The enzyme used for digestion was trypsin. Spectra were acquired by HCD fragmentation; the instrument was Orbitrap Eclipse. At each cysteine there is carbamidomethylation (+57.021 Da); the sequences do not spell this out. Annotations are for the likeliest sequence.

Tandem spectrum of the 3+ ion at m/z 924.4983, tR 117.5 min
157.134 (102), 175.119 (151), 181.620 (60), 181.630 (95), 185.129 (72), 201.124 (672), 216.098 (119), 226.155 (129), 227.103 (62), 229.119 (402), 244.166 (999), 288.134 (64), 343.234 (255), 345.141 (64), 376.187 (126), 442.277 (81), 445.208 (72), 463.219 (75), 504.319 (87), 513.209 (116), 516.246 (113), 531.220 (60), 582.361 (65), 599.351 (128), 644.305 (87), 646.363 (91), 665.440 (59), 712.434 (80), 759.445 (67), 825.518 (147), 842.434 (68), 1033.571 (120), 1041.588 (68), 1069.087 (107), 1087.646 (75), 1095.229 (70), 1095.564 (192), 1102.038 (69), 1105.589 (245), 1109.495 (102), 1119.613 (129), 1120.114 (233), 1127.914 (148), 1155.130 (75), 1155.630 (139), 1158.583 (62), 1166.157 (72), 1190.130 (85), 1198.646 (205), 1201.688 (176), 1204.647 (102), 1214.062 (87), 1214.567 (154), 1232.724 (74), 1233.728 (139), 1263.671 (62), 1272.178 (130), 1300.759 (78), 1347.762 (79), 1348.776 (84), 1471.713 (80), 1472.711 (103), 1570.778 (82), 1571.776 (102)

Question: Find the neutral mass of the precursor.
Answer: 2770.473 Da, where the mass equals 3 times (m/z − 1.00728).

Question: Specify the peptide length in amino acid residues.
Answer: Length: 25 residues.

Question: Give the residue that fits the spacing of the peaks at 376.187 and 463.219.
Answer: Taking the difference yields 87.032, in agreement with serine (S), residue mass 87.032.

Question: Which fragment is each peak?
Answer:
201.124: a2
216.098: int. SQ
226.155: y2-18
229.119: b2
244.166: y2
343.234: y3
376.187: b3
445.208: b4-18
463.219: b4
516.246: b5-18
825.518: y7
1033.571: y18^2+
1069.087: y19^2+
1087.646: y9
1102.038: b20^2+
1119.613: y20^2+
1120.114: y20^2+ M+1
1155.130: y21^2+
1155.630: y21^2+ M+1
1158.583: b21^2+
1190.130: y22-17^2+
1198.646: y22^2+
1201.688: y10
1263.671: y23-17^2+
1272.178: y23^2+
1300.759: y11
1471.713: b14
1472.711: b14 M+1
1570.778: b15
1571.776: b15 M+1

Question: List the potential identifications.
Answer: {"DIFSATASQLHSNVVNYVQQILVPK": 0.99}

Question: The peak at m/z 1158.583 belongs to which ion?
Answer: It is b21^2+ at m/z 1158.583: the first 21 residues (DIFSATASQLHSNVVNYVQQI), charge 2+.

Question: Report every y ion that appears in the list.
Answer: y2, y3, y7, y9, y10, y11, y18, y19, y20, y21, y22 and y23.